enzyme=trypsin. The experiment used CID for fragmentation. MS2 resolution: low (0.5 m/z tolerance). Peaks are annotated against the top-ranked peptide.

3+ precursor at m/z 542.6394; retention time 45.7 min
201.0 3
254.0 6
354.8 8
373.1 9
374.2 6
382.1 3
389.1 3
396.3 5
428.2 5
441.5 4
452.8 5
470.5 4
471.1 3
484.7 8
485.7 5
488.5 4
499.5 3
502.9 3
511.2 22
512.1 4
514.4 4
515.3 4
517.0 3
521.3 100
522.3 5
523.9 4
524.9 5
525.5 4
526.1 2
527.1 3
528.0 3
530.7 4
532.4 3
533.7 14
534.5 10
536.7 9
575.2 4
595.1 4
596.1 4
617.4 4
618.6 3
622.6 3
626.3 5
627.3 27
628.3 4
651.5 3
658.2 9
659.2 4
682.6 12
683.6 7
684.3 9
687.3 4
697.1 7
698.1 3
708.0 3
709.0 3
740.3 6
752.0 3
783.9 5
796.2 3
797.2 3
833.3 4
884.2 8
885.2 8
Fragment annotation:
373.1	y3
658.2	y6
254.0	b2
382.1	b3
484.7	b9++
627.3	b12++
684.3	b13++
659.2	y6 M+1
Call: RPKPGGDM[Oxidation]ILGDLLK (near certain)
PTMs: oxidation on M8; Molecular formula: C71H124N20O21S; Intensity explained: 17%; Measured neutral mass: 1624.896 Da